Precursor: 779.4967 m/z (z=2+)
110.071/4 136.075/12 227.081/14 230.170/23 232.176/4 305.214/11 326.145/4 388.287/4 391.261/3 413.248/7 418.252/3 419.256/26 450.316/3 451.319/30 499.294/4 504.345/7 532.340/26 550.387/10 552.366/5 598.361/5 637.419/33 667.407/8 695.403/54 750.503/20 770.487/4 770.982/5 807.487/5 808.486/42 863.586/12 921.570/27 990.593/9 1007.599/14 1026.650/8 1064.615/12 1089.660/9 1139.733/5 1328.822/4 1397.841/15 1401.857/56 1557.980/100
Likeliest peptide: (+304.21)-NLYIISVK(+304.21) 99%
Mods: a TMTpro tag on the N-terminus and a TMTpro tag on K8
Monoisotopic mass: 1556.9787 Da
Error: +0.1 ppm
Explained intensity: 71%
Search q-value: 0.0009
Taxon: Rattus norvegicus
Precursor neutral mass: 1556.979 Da
Peak identities:
mz,ion
136.08,imm Y
305.21,cleaved tag
391.26,a1
419.26,b1
451.32,y1
504.35,a2
532.34,b2
550.39,y2
637.42,y3
667.41,a3
695.40,b3
750.50,y4
770.49,prec-H2O 2+
770.98,prec-NH3 2+
808.49,b4
863.59,y5
921.57,b5
990.59,b6-H2O
1026.65,y6
1089.66,b7-H2O
1139.73,y7
1557.98,prec

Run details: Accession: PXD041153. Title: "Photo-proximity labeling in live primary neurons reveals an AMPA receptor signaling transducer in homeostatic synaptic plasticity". Sample origin: Rattus norvegicus. Antibody-directed photo-proximity biotinylation in live neurons, streptavidin enrichment, digestion, TMT labelling and fractionation; nanoLC C18 120 min gradient on Orbitrap Exploris 480 with FAIMS (-50/-57/-64 V), positive DDA, HCD. The sample: material: primary neurons. Digestion was done with trypsin. The mass spectrometer used for acquisition was Orbitrap Exploris 480. Fragment m/z values are singly charged equivalents where a charge could be assigned, and as recorded otherwise.